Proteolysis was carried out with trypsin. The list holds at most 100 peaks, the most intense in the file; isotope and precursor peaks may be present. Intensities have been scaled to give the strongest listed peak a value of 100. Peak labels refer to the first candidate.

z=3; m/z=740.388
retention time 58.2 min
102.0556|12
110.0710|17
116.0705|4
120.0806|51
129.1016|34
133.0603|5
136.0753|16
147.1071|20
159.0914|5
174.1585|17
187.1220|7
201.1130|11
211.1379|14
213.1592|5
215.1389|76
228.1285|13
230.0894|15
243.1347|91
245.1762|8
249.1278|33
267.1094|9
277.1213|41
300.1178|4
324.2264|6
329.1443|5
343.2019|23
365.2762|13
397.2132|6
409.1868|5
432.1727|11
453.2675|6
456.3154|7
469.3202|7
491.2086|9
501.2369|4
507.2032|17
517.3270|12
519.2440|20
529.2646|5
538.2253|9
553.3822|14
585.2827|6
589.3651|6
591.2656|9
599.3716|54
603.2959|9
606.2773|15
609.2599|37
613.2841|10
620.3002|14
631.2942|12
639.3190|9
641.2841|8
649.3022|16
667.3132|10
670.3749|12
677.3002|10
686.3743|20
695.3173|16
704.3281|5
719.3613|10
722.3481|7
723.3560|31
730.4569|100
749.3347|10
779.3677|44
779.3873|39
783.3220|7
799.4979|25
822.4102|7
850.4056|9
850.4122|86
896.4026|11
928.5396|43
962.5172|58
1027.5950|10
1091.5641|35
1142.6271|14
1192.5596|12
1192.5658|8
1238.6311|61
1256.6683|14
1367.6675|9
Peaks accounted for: 102.06 E immonium; 110.07 H immonium; 129.10 y1-H2O; 267.11 b2; 324.23 LPI internal; 329.14 NDV internal; 409.19 b4; 453.27 PILE internal; 538.23 b5; 599.37 y5; 609.26 b6; 704.33 b7-H2O; 722.35 b7; 779.37 b8; 799.50 y7; 822.41 a9; 850.41 b9; 850.41 b17-H2O^2+; 928.54 y8; 1027.60 y9; 1142.63 y10; 1192.56 b12; 1256.67 y11
First choice: HEAAEALGALNDVESLPILEK, probability 99%
Calculated mass: 2218.1481 Da | Share of listed intensity explained: 29% | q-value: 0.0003 | Measured neutral mass: 2218.142 Da
Apparently also in the isolation window: IEFELYDDIVPK (2+, m/z 740.88): 243.13 b2; 456.32 y4; 519.24 b4; 686.37 y6; 962.52 y8; 1091.56 y9; 1238.63 y10; 1367.67 y11